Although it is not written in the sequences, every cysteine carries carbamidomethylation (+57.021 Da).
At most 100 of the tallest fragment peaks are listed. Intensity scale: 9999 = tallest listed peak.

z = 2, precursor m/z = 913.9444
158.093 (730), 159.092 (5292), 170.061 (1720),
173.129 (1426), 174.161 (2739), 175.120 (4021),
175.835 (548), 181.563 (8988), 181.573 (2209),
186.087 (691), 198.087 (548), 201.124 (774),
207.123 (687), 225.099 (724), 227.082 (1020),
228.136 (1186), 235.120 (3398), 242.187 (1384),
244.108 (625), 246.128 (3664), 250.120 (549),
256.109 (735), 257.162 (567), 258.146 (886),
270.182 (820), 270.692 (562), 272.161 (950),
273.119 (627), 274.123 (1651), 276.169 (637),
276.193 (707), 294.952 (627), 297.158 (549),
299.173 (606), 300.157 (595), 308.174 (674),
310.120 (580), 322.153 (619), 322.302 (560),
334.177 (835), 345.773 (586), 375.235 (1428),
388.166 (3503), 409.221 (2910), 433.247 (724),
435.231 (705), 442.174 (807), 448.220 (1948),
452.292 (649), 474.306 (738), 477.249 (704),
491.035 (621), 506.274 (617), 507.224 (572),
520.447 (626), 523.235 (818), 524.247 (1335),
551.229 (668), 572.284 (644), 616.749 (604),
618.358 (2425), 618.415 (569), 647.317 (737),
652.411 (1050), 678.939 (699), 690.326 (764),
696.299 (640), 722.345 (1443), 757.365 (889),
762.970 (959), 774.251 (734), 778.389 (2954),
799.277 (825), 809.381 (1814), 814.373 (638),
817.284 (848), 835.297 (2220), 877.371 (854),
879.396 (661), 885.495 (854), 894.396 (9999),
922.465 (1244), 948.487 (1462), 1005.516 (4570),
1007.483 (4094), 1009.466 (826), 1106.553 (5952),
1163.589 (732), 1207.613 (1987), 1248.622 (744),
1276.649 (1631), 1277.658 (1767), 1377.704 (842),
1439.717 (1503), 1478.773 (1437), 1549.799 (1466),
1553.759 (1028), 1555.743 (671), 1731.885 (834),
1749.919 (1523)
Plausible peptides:
1) CINYK[+42.0106]VLPTGDDAYR [99%]
Mods: acetylation on K5
Explained intensity: 35%
Protein: RNA-binding protein NAB6 (NAB6, Q03735)
Residues: 198-212
Organism: Saccharomyces cerevisiae
Measured neutral mass: 1825.874 Da
Specificity: one end was not made by the enzyme
Stretches of unproven order: C1-I2, P8-T9, G10-D11, A13-Y14
Ions assigned: 175.12 (y1), 409.22 (y3), 524.25 (y4), 696.30 (y6), 894.40 (y8), 1007.48 (y9), 1106.55 (y10), 1276.65 (y11), 1439.72 (y12), 1553.76 (y13), 274.12 (b2), 388.17 (b3), 551.23 (b4), 158.09 (y1-NH3), 507.22 (y4-NH3), 877.37 (y8-NH3), 256.11 (b2-H2O), 246.13 (a2), 523.24 (a4), 433.25 (internal YK[+42.0106]V), 448.22 (internal NYK[+42.0106]), 1277.66 (y11+i)

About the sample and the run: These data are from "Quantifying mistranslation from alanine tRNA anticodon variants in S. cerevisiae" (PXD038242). The sample analysed here came from Saccharomyces cerevisiae. Recorded for this sample: material: cells; medium: medium lacking leucine and uracil. The digestion used trypsin. Fragment spectra were generated by HCD and measured on Orbitrap Eclipse.